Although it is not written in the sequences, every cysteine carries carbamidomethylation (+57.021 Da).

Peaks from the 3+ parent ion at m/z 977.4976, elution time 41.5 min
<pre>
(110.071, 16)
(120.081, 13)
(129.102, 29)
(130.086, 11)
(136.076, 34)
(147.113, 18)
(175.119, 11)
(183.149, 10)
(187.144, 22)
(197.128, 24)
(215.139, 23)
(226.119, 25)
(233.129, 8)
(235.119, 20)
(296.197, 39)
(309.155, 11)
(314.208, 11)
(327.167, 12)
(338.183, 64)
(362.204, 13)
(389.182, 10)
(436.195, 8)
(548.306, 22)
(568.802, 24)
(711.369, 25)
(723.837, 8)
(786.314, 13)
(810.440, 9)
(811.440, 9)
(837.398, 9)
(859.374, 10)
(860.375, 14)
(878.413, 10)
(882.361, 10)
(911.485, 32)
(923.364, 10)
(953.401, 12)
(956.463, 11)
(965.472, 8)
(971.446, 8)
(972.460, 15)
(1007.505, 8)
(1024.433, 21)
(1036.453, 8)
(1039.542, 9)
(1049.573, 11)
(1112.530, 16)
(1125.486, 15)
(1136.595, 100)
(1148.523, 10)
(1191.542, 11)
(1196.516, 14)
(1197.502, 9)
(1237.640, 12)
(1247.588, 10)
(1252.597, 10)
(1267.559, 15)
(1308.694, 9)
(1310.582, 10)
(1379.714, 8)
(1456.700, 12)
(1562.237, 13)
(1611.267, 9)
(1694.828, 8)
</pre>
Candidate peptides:
1. LTVLTAAGIDHADASDAATPQTVYSVSGAK (confidence 90%)
Modified residues: none; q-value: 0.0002; Precursor neutral mass: 2929.471 Da
Matched peaks: 147.113 (y1 +K) | 362.204 (y4 +SGA) | 548.306 (y6 +SV) | 711.369 (y7 +Y) | 810.440 (y8 +V) | 911.485 (y9 +T) | 1039.542 (y10 +Q) | 1136.595 (y11 +P) | 568.802 (y11++) | 1237.640 (y12 +T) | 1308.694 (y13 +A) | 1379.714 (y14 +A) | 1252.597 (y26++) | 215.139 (b2 +LT) | 314.208 (b3 +V) | 129.102 (y1-H2O) | 130.086 (y1-NH3) | 197.128 (b2-H2O) | 296.197 (b3-H2O) | 187.144 (a2) | 226.119 (internal-PQ) | 309.155 (internal-TPQ-H2O) | 327.167 (internal-TPQ) | 110.071 (imm(H)) | 136.076 (imm(Y)) | 811.440 (y8 iso1)

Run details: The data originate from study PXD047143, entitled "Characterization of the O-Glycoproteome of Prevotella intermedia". Biological source: Prevotella intermedia ATCC 25611 = DSM 20706. Prevotella intermedia was fractionated into membrane, soluble, detergent-extracted inner membrane and outer membrane vesicle samples to characterise its O-glycoproteome. Some membrane and vesicle samples were partially deglycosylated with trifluoromethanesulfonic acid. Proteins were separated by SDS-PAGE into 12 gel segments, digested and analysed by LC-MS/MS. Sample details: strain: ATCC 25611. Digestion enzyme: trypsin. MS instrument: Orbitrap Fusion Lumos.